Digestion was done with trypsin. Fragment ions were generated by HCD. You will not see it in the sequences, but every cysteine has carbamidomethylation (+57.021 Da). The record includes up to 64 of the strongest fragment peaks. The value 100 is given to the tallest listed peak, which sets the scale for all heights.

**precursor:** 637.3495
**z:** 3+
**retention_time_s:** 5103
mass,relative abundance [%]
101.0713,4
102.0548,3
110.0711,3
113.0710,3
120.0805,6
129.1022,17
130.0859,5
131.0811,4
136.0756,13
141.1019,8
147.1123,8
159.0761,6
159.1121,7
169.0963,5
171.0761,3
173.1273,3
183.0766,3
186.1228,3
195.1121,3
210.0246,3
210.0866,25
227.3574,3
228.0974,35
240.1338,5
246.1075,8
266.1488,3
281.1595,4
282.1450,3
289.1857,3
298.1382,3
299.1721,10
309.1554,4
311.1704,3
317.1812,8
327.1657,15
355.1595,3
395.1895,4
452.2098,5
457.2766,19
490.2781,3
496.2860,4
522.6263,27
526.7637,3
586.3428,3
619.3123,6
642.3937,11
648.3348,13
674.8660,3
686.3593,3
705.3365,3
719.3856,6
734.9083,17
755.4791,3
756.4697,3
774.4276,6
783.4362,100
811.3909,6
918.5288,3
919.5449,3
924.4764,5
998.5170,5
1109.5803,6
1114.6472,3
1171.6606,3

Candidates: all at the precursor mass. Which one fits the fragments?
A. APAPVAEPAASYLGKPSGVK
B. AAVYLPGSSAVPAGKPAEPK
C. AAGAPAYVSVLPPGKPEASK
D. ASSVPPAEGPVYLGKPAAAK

The answer is D, ASSVPPAEGPVYLGKPAAAK. Compare the matched b and y ions: 3 for A, 1 for B, 1 for C and 12 for D.

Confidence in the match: high, 99%
Labelled peaks: 147.1123 (y1), 289.1857 (y3), 457.2766 (y5), 642.3937 (y7), 755.4791 (y8), 918.5288 (y9), 1114.6472 (y11), 586.3428 (y12^2+), 734.9083 (y15^2+), 783.4362 (y16^2+), 159.0761 (b2), 246.1075 (b3), 129.1022 (y1-H2O), 130.0859 (y1-NH3), 774.4276 (y16-H2O^2+), 228.0974 (b3-H2O), 327.1657 (b4-H2O), 131.0811 (a2), 141.1019 (PA-CO internal), 169.0963 (PA internal), 186.1228 (GK internal), 195.1121 (PP internal), 240.1338 (PAA internal), 266.1488 (PPA internal), 298.1382 (PAE internal), 311.1704 (PAAA internal), 355.1595 (PAEG internal), 395.1895 (PPAE internal), 452.2098 (PPAEG internal), 102.0548 (immonium E), 136.0756 (immonium Y)